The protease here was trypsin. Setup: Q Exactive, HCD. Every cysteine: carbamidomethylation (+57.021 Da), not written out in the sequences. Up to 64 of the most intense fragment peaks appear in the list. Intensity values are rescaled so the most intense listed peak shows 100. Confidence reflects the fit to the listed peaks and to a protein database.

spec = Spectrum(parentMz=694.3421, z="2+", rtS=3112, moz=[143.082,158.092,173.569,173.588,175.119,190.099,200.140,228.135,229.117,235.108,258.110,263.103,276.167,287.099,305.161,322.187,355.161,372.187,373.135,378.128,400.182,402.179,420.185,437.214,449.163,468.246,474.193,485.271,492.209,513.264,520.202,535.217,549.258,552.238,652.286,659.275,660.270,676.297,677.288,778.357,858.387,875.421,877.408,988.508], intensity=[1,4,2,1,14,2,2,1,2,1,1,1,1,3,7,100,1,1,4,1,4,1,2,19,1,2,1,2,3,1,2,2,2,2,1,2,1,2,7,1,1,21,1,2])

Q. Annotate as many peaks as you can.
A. [(175.119, "y1 +R"), (276.167, "y2 +T"), (549.258, "y5 +SGE"), (778.357, "y7 +TQ"), (875.421, "y8 +P"), (988.508, "y9 +L"), (229.117, "b2 +LD"), (400.182, "b4 +GN"), (513.264, "b5 +L"), (158.092, "y1-NH3"), (858.387, "y8-NH3"), (372.187, "a4"), (485.271, "a5"), (287.099, "internal-DGN")]

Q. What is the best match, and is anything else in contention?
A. LDGNLPTQSGETR
Assignment confidence: 99%